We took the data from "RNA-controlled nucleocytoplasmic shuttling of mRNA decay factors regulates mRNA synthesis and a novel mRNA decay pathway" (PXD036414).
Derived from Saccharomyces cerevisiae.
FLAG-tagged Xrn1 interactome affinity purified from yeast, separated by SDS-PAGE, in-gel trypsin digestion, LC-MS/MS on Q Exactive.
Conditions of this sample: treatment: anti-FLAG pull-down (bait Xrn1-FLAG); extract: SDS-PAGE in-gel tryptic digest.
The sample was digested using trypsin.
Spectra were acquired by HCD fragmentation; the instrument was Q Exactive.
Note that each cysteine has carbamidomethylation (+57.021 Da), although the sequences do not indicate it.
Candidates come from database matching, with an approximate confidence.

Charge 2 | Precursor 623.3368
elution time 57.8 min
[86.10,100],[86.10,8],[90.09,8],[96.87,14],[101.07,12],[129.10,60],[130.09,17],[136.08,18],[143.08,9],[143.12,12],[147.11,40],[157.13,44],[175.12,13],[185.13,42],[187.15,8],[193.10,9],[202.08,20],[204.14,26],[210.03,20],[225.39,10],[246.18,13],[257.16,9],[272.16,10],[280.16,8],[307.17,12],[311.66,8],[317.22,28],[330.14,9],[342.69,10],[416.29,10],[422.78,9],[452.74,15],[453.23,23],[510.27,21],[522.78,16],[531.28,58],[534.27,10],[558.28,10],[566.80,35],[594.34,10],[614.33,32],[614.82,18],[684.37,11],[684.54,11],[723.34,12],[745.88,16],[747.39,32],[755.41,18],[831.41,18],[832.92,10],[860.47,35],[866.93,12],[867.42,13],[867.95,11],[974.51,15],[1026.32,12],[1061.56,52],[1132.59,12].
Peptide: LASNLDEEKVK
Match confidence: confident, 99%
Other contenders: none found
PTMs: none; Monoisotopic mass: 1244.6612 Da; Intensity explained: 56%; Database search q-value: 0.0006; From protein: Protein SCP160 (SCP160, P06105); Location: 323-333; Residues the ladder does not order: D6-K9
Assignments: 86.10 -> Imm-L/I, 129.10 -> y1-H2O, 130.09 -> y1-NH3, 147.11 -> y1, 157.13 -> a2, 185.13 -> b2, 202.08 -> SN internal, 246.18 -> y2, 272.16 -> b3, 531.28 -> y9²⁺, 558.28 -> y10-NH3²⁺, 566.80 -> y10²⁺, 614.33 -> precursor-H2O²⁺, 614.82 -> precursor-NH3²⁺, 747.39 -> y6, 860.47 -> y7, 974.51 -> y8, 1061.56 -> y9, 1132.59 -> y10